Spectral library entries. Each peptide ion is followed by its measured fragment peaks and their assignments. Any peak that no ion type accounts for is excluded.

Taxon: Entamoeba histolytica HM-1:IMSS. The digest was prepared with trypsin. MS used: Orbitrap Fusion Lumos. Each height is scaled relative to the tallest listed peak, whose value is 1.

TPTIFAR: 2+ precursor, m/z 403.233
86.096 -- 1.00 "immonium L/I"
120.081 -- 0.57 "immonium F"
158.092 -- 0.05 "y(1)-NH3"
171.113 -- 0.32 "a(2)"
175.119 -- 0.16 "y(1)"
181.097 -- 0.06 "b(2)-H2O"
199.108 -- 0.13 "b(2)"
352.708 -- 0.17 "y(6) 2+"
393.225 -- 0.18 "y(3)"
506.308 -- 0.20 "y(4)"
607.355 -- 0.40 "y(5)"
704.411 -- 0.07 "y(6)"
Confidence in the match: 99%

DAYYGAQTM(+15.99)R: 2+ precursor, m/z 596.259
136.076 -- 1.00 "immonium Y"
159.076 -- 0.09 "a(2)"
175.119 -- 0.05 "y(1)"
187.071 -- 0.09 "b(2)"
207.113 -- 0.02 "int AY-CO"
221.092 -- 0.02 "int YG"
235.108 -- 0.02 "int AY"
299.139 -- 0.11 "int YY-CO"
327.134 -- 0.02 "int YY"
350.135 -- 0.11 "b(3)"
421.694 -- 0.03 "y(7) 2+"
423.203 -- 0.03 "y(3)"
487.263 -- 0.03 "y(4)-CH4SO"
551.260 -- 0.06 "y(4)"
558.299 -- 0.04 "y(5)-CH4SO"
615.321 -- 0.33 "y(6)-CH4SO"
622.297 -- 0.06 "y(5)"
679.319 -- 0.36 "y(6)"
778.383 -- 0.29 "y(7)-CH4SO"
842.381 -- 0.19 "y(7)"
941.448 -- 0.04 "y(8)-CH4SO"
1005.446 -- 0.03 "y(8)"
Confidence in the match: 99%

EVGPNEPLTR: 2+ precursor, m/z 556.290
127.087 -- 0.23 "int GP-CO"
155.081 -- 0.13 "int GP"
158.092 -- 0.04 "y(1)-NH3"
175.119 -- 0.19 "y(1)"
183.150 -- 0.04 "int PL-CO"
201.123 -- 0.63 "a(2)"
211.108 -- 0.17 "b(2)-H2O"
211.144 -- 0.04 "int PL"
212.103 -- 0.13 "int PN"
229.118 -- 0.08 "b(2)"
244.092 -- 0.06 "int NE"
269.124 -- 0.11 "int GPN"
276.167 -- 0.10 "y(2)"
341.146 -- 0.10 "int PNE"
389.250 -- 0.05 "y(3)"
398.167 -- 0.13 "int GPNE"
404.720 -- 0.04 "y(7)-H2O 2+"
405.211 -- 0.12 "y(7)-NH3 2+"
413.725 -- 0.30 "y(7) 2+"
433.723 -- 0.11 "y(8)-NH3 2+"
442.236 -- 0.14 "y(8) 2+"
469.277 -- 0.05 "y(4)-NH3"
486.303 -- 1.00 "y(4)"
597.334 -- 0.07 "y(5)-H2O"
608.265 -- 0.05 "b(6)-H2O"
615.345 -- 0.26 "y(5)"
712.363 -- 0.09 "y(6)-NH3"
729.388 -- 0.38 "y(6)"
826.440 -- 0.26 "y(7)"
883.462 -- 0.80 "y(8)"
Confidence in the match: 99%